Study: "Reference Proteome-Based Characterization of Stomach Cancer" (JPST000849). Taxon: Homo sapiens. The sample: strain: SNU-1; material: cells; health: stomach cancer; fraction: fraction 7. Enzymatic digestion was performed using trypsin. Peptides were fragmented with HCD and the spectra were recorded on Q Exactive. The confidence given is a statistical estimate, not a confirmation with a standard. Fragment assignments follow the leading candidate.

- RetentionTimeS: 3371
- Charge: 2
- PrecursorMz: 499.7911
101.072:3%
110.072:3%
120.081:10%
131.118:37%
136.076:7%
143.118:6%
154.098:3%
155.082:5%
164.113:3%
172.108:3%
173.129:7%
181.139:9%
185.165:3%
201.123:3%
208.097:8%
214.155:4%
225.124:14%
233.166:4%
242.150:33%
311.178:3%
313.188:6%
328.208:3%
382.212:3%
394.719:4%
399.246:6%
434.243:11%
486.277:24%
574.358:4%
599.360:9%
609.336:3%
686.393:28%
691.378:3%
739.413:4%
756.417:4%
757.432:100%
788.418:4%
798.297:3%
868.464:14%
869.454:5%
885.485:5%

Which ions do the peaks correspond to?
{"y1 +R[Label:13C(6)]": 181.139, "y2 +F": 328.208, "y3 +A": 399.246, "y4 +S": 486.277, "y5 +I": 599.360, "y6 +S": 686.393, "y7 +A": 757.432, "y8 +Q": 885.485, "b2 +LQ": 242.150, "b3 +A": 313.188, "y1-NH3": 164.113, "y2-NH3": 311.178, "y7-H2O": 739.413, "y8-NH3": 868.464, "y8-H2O++": 434.243, "b2-NH3": 225.124, "b4-H2O": 382.212, "a2": 214.155, "int SI-CO": 173.129, "int SI": 201.123, "immonium Q": 101.072, "immonium F": 120.081}

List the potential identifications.
LQASISAFR[Label:13C(6)]
Confidence: 99%
Lower-ranked matches: none found

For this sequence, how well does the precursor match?
From the calculated m/z, 499.7899, an error of +2.4 ppm follows.

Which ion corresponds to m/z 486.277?
m/z 486.277: y4, the last 4 residues (SAFR), charge 1+.

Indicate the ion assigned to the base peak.
Ion: y7. m/z: 757.432. Corresponds to the last 7 residues (ASISAFR), charge 1+.

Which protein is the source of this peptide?
Inverted formin-2 (INF2, Q27J81), residues 869 to 877.